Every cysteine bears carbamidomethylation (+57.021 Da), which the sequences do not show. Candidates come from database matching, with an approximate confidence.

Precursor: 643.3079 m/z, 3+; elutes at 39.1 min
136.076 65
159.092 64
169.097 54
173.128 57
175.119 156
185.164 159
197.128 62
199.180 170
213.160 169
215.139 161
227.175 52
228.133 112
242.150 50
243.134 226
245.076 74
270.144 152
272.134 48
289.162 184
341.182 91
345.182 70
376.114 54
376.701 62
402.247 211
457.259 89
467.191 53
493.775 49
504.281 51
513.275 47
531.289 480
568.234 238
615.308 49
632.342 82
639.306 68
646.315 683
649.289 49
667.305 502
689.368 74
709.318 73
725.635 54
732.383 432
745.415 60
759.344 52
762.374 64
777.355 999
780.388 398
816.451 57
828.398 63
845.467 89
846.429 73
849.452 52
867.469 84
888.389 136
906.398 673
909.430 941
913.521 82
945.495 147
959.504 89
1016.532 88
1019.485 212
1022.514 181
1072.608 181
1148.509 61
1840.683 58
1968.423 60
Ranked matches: {"TVHDDVLELEMDELNR": "high, 99%"}
PTMs: none; Chemical formula: C80H130N22O31S; Organism: Homo sapiens; Stretches of unproven order: T1-D5
Fragment annotation: a_2 (173.128); y_1 (175.119); int. VL-CO (185.164); int. VL (213.160); int. LE-CO (215.139); int. LN (228.133); int. LE (243.134); int. DE (245.076); y_2-NH3 (272.134); y_2 (289.162); y_3 (402.247); int. VHDD (467.191); y_4-H2O (513.275); y_4 (531.289); b_5 (568.234); a_6 (639.306); y_5 (646.315); b_6-H2O (649.289); b_6 (667.305); y_6-H2O (759.344); b_7-H2O (762.374); y_6 (777.355); b_7 (780.388); y_7-H2O (888.389); y_7 (906.398); b_8 (909.430); y_8 (1019.485); b_9 (1022.514)

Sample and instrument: Derived from Homo sapiens. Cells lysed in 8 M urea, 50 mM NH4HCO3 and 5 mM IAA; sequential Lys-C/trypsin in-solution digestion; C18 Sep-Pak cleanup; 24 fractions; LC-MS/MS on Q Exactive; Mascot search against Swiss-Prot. Recorded for this sample: run type: fraction series; strain: Hep3B; material: cells; health: hepatocellular carcinoma; method: Q Exactive, data-dependent LC-MS/MS; fraction: fraction 20. MS2 fragmentation method: HCD.